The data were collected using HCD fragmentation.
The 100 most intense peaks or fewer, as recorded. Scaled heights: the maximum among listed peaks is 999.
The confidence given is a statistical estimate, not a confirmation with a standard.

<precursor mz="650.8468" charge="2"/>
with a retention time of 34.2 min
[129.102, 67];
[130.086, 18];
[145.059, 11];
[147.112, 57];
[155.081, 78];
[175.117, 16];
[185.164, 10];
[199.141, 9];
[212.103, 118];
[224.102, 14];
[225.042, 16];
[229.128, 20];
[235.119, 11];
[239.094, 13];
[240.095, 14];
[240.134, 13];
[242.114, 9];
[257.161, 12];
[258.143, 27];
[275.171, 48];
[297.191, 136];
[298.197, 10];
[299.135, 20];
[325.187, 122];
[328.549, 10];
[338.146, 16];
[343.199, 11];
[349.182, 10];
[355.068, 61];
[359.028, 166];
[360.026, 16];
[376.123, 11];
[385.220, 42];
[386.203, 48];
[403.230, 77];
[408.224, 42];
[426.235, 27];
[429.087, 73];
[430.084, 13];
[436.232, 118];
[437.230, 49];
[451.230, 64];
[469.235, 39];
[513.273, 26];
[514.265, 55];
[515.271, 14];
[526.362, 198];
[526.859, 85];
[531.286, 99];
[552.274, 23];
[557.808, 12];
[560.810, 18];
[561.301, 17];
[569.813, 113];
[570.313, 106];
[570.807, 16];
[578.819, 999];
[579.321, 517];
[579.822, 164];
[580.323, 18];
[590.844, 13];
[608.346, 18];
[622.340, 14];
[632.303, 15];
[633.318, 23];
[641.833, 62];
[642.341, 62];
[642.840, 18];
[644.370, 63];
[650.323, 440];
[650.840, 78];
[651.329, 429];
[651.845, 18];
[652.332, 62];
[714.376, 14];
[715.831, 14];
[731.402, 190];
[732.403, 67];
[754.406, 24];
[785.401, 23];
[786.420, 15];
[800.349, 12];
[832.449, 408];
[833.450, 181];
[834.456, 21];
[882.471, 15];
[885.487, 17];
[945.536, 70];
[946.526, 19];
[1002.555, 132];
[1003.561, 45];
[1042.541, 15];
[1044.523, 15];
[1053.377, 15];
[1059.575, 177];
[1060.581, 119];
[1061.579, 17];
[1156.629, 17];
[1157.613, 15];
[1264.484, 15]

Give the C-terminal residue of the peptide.
Lysine (K)

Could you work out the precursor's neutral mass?
The value is 1299.679 Da, the product of (m/z − 1.00728) and 2.

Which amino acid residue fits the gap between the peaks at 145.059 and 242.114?
The spacing comes out at 97.055. That corresponds to proline (P), residue mass 97.053.

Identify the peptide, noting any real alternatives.
GSPGGLTSLQQQK, confident, 99%

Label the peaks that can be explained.
y1-H2O: 129.102
y1-NH3: 130.086
b2: 145.059
y1: 147.112
int(PG): 155.081
int(PGG): 212.103
b3-H2O: 224.102
b3: 242.114
y2-H2O: 257.161
y2-NH3: 258.143
y2: 275.171
b4: 299.135
int(PGGL): 325.187
b5-H2O: 338.146
y3-H2O: 385.220
y3-NH3: 386.203
y3: 403.230
int(PGGLT): 426.235
b6-H2O: 451.230
b6: 469.235
y4-H2O: 513.273
y4-NH3: 514.265
y4-NH3 iso1: 515.271
y4: 531.286
b7-H2O: 552.274
y11-H2O^2+: 569.813
y11-H2O^2+ iso1: 570.313
y11^2+: 578.819
y11^2+ iso1: 579.321
y11^2+ iso2: 579.822
y11^2+ iso3: 580.323
y12^2+: 622.340
p-H2O^2+: 641.833
y5: 644.370
p^2+: 650.840
y6-NH3: 714.376
y6: 731.402
y6 iso1: 732.403
y7: 832.449
y7 iso1: 833.450
y7 iso2: 834.456
y8: 945.536
y9: 1002.555
y9 iso1: 1003.561
y10-NH3: 1042.541
y10: 1059.575
y10 iso1: 1060.581
y10 iso2: 1061.579
y11: 1156.629

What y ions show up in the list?
y1, y2, y3, y4, y5, y6, y7, y8, y9, y10, y11 and y12.

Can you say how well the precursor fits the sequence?
Taking 650.8464 as the calculated m/z, the error equals +0.6 ppm.

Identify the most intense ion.
The signal at m/z 578.819 corresponds to y11^2+, namely the last 11 residues (PGGLTSLQQQK), charge 2+.